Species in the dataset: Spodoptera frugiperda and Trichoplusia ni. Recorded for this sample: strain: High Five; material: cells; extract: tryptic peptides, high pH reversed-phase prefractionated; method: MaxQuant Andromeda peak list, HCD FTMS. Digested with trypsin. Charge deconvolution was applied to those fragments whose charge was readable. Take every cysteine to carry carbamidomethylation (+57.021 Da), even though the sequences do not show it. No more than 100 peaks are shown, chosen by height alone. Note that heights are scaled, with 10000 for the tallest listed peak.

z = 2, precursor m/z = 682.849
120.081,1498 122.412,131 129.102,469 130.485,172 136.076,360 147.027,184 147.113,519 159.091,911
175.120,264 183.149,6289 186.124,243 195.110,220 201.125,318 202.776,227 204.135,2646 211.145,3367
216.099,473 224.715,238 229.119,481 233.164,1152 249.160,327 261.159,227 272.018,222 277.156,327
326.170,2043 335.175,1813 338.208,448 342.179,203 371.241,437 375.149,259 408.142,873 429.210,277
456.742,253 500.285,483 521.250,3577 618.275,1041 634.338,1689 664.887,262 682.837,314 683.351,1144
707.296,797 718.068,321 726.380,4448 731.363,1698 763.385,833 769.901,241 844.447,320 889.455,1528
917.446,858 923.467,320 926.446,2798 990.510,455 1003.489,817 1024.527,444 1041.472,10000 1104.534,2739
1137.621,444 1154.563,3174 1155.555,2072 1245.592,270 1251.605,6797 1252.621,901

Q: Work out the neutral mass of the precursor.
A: (m/z − 1.00728) × 2 = 1363.683 Da.

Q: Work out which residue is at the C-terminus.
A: Residue: lysine (K).

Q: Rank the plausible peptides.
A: LPIDYEIWMGK
Conf.: 99%

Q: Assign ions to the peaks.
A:
- 1041.472: y(8)+
- 1251.605: y(10)+
- 183.149: a(2)+
- 521.250: y(4)+
- 211.145: b(2)+
- 1154.563: y(9)+
- 926.446: y(7)+
- 204.135: y(2)+
- 326.170: int(PID)
- 335.175: y(3)+
- 731.363: b(6)+
- 634.338: y(5)+
- 618.275: int(PIDYE)
- 159.091: immonium W
- 408.142: int(DYE)
- 763.385: y(6)+
- 147.113: y(1)+
- 229.119: int(ID)
- 129.102: y(1)-H2O+
- 136.076: immonium Y
- 844.447: b(7)+
- 201.125: int(ID-CO)
- 375.149: int(WMG)
- 186.124: y(2)-H2O+

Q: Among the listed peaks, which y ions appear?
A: y1, y2, y3, y4, y5, y6, y7, y8, y9 and y10.

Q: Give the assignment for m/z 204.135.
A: m/z 204.135 = y(2)+; the last 2 residues (GK), charge 1+.

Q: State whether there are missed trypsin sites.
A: No, none.